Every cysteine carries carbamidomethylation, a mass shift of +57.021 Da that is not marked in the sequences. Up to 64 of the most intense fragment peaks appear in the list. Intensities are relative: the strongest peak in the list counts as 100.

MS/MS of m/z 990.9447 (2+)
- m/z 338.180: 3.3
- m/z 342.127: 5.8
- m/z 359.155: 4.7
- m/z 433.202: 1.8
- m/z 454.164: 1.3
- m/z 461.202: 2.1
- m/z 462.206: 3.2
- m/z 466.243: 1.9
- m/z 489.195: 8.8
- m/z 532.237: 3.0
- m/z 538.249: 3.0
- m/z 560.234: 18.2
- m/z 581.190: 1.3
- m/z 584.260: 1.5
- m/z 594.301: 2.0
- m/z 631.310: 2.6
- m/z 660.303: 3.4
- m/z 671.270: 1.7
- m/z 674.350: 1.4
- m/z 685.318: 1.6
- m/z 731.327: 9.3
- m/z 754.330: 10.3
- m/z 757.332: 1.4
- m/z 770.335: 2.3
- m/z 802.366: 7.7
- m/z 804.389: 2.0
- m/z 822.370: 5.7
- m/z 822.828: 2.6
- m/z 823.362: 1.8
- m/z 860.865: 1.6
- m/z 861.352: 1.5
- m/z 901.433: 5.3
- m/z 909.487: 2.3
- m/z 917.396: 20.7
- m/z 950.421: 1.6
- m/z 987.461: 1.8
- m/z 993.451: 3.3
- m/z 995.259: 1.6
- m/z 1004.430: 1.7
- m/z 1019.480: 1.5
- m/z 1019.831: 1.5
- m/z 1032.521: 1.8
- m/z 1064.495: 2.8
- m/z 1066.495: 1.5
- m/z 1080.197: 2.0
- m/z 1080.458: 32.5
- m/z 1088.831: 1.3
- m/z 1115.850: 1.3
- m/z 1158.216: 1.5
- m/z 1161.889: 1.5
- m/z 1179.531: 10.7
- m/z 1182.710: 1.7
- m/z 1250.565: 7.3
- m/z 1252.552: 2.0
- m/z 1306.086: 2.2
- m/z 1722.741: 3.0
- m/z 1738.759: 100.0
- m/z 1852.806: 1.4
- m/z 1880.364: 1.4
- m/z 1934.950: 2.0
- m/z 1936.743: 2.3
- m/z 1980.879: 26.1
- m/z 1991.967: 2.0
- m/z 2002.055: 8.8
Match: Q[Deamidated]YIERSQASADEYSYVA
Match confidence: less likely
Close rivals: QYIERSQ[Deamidated]ASADEYSYVA (less likely)
Same sequence; the site is what is uncertain.
Precursor neutral mass: 1979.875 Da
Ions assigned for the leading candidate:
- m/z 338.180: 3.3 "?"
- m/z 342.127: 5.8 "?"
- m/z 359.155: 4.7 "?"
- m/z 433.202: 1.8 "?"
- m/z 454.164: 1.3 "?"
- m/z 461.202: 2.1 "?"
- m/z 462.206: 3.2 "?"
- m/z 466.243: 1.9 "?"
- m/z 489.195: 8.8 "?"
- m/z 532.237: 3.0 "?"
- m/z 538.249: 3.0 "?"
- m/z 560.234: 18.2 "?"
- m/z 581.190: 1.3 "?"
- m/z 584.260: 1.5 "y5-H2O"
- m/z 594.301: 2.0 "?"
- m/z 631.310: 2.6 "?"
- m/z 660.303: 3.4 "?"
- m/z 671.270: 1.7 "?"
- m/z 674.350: 1.4 "?"
- m/z 685.318: 1.6 "?"
- m/z 731.327: 9.3 "y6"
- m/z 754.330: 10.3 "?"
- m/z 757.332: 1.4 "?"
- m/z 770.335: 2.3 "?"
- m/z 802.366: 7.7 "?"
- m/z 804.389: 2.0 "?"
- m/z 822.370: 5.7 "?"
- m/z 822.828: 2.6 "?"
- m/z 823.362: 1.8 "?"
- m/z 860.865: 1.6 "?"
- m/z 861.352: 1.5 "?"
- m/z 901.433: 5.3 "?"
- m/z 909.487: 2.3 "?"
- m/z 917.396: 20.7 "y8"
- m/z 950.421: 1.6 "?"
- m/z 987.461: 1.8 "?"
- m/z 993.451: 3.3 "?"
- m/z 995.259: 1.6 "?"
- m/z 1004.430: 1.7 "y9"
- m/z 1019.480: 1.5 "?"
- m/z 1019.831: 1.5 "?"
- m/z 1032.521: 1.8 "?"
- m/z 1064.495: 2.8 "b9"
- m/z 1066.495: 1.5 "?"
- m/z 1080.197: 2.0 "?"
- m/z 1080.458: 32.5 "?"
- m/z 1088.831: 1.3 "?"
- m/z 1115.850: 1.3 "?"
- m/z 1158.216: 1.5 "?"
- m/z 1161.889: 1.5 "?"
- m/z 1179.531: 10.7 "?"
- m/z 1182.710: 1.7 "?"
- m/z 1250.565: 7.3 "b11"
- m/z 1252.552: 2.0 "?"
- m/z 1306.086: 2.2 "?"
- m/z 1722.741: 3.0 "?"
- m/z 1738.759: 100.0 "?"
- m/z 1852.806: 1.4 "?"
- m/z 1880.364: 1.4 "?"
- m/z 1934.950: 2.0 "?"
- m/z 1936.743: 2.3 "?"
- m/z 1980.879: 26.1 "prec"
- m/z 1991.967: 2.0 "?"
- m/z 2002.055: 8.8 "?"

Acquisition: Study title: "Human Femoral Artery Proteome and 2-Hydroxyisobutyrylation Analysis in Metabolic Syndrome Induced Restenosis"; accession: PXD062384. In terms of species, the sample is from Homo sapiens. Enzymatic digestion was performed using trypsin. MS instrument: timsTOF Pro. Fragments with a clear isotope pattern were recalculated as singly charged ions.